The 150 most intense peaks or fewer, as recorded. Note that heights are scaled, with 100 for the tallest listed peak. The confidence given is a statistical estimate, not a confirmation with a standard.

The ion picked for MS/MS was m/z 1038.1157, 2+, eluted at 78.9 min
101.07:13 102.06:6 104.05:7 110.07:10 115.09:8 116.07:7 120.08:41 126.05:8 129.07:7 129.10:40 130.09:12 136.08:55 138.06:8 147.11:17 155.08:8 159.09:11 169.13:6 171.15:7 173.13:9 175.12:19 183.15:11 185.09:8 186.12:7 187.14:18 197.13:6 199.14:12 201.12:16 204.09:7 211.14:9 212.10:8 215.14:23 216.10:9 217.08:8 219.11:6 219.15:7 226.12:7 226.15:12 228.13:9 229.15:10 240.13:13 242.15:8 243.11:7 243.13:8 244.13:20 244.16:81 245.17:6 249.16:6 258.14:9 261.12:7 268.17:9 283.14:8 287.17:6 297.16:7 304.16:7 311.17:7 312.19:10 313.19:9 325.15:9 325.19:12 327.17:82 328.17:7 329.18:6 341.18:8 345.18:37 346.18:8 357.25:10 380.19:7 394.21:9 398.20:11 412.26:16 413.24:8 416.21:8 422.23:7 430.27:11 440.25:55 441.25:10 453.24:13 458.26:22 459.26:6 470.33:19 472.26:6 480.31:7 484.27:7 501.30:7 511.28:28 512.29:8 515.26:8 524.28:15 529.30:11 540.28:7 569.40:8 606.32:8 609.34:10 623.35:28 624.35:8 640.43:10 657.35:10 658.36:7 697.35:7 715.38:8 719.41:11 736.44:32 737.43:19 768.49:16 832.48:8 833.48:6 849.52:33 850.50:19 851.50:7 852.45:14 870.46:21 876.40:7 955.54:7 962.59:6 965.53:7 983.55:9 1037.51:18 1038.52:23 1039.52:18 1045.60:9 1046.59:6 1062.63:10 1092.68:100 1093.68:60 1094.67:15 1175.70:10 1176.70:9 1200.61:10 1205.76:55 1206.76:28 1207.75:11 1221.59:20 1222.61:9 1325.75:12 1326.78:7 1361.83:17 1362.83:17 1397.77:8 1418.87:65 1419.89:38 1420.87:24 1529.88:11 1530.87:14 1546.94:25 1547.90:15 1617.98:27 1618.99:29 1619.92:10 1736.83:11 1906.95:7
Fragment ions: 101.07 immonium Q, 129.10 y_1-H2O, 130.09 y_1-NH3, 147.11 y_1, 173.13 VT-CO internal, 183.15 LP-CO internal, 187.14 TI-CO internal, 197.13 TI-H2O internal, 201.12 VT internal, 211.14 LP internal, 212.10 PN internal, 215.14 TI internal, 226.12 b_3-H2O, 226.15 y_2-H2O, 228.13 NI internal, 240.13 GVT-H2O internal, 242.15 IQ internal, 243.11 QGG internal, 244.13 b_3, 244.16 y_2, 245.17 y_2 iso1, 258.14 GVT internal, 313.19 IAQ internal, 325.19 LPN internal, 327.17 b_4-H2O, 328.17 b_4-H2O iso1, 345.18 b_4, 346.18 b_4 iso1, 357.25 y_3, 412.26 IQAV internal, 440.25 b_5-H2O, 441.25 b_5-H2O iso1, 453.24 PNIQ internal, 458.26 b_5, 459.26 b_5 iso1, 470.33 y_4, 501.30 a_6, 511.28 b_6-H2O, 512.29 b_6-H2O iso1, 524.28 PNIQA internal, 529.30 b_6, 569.40 y_5, 623.35 PNIQAV internal, 624.35 PNIQAV internal iso1, 640.43 y_6, 657.35 b_7, 658.36 b_7 iso1, 697.35 b_8-NH3, 768.49 y_7, 852.45 b_10-H2O, 870.46 b_10, 965.53 b_11-H2O, 983.55 b_11, 1092.68 y_10, 1093.68 y_10 iso1, 1205.76 y_11, 1206.76 y_11 iso1, 1361.83 y_13, 1362.83 y_13 iso1, 1418.87 y_14, 1529.88 y_15-NH3, 1530.87 y_15-NH3 iso1, 1546.94 y_15, 1617.98 y_16, 1618.99 y_16 iso1
Suggested sequence: SGVTIAQGGVLPNIQAVLLPK (high, 99%)
PTMs: none | Chemical formula: C94H163N25O27 | Calculated mass: 2074.2150 Da | Precursor mass error: +0.9 ppm | Bonds covered: 15 of 20 | Peptide ends: one end was not made by the enzyme | Order not fixed by the main ion series: S1-V3, G9-V10, P12-I14

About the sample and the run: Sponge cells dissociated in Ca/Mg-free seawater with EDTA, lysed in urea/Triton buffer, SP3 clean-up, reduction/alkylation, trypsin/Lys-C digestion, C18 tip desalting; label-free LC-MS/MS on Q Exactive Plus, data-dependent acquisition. Experimental condition: organism: Halichondria panicea; material: dissociated sponge cells. The protein sample was treated with trypsin for digestion. Spectra were recorded on Q Exactive Plus using HCD fragmentation.